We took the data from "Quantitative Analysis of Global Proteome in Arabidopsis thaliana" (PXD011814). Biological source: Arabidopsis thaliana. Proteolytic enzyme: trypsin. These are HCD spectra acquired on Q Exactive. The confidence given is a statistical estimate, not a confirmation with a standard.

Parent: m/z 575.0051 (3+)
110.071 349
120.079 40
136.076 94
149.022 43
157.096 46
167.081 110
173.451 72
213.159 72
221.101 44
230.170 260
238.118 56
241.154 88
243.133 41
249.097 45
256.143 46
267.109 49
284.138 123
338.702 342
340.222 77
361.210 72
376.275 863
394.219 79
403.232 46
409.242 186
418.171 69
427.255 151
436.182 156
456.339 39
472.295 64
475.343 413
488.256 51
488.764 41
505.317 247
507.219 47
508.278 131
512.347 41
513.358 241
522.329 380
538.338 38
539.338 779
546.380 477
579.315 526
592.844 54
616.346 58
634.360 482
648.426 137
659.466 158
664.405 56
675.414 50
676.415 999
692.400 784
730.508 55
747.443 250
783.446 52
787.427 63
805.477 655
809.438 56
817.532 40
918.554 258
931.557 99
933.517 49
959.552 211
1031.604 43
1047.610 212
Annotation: y1+ = 376.28, y2+ = 539.34, y3++ = 338.70, y6+ = 1031.60, b1+ = 361.21, b2+ = 508.28, b3+ = 579.32, b4+ = 692.40, b5+ = 805.48, b7+ = 1047.61, y4-H2O+ = 787.43, y4-H2O++ = 394.22, a4+ = 664.41, internal-LE = 243.13, internal-EH-H2O = 249.10, internal-EH = 267.11, immonium H = 110.07, immonium F = 120.08, immonium Y = 136.08, whole tag = 230.17
Interpretation: [+229.1629]-MFAILLEHYK[+229.1629] (confidence 0.99)
PTMs: a TMT 6/10/11-plex tag on the N-terminus and a TMT 6/10/11-plex tag on K10
Chemical formula: C77[13C]8H133N15[15N]2O18S
Monoisotopic mass: 1721.9944 Da
Precursor mass error: -0.6 ppm
Share of listed intensity explained: 46%
Backbone bonds with an ion: 8 of 9
Neutral mass: 1721.993 Da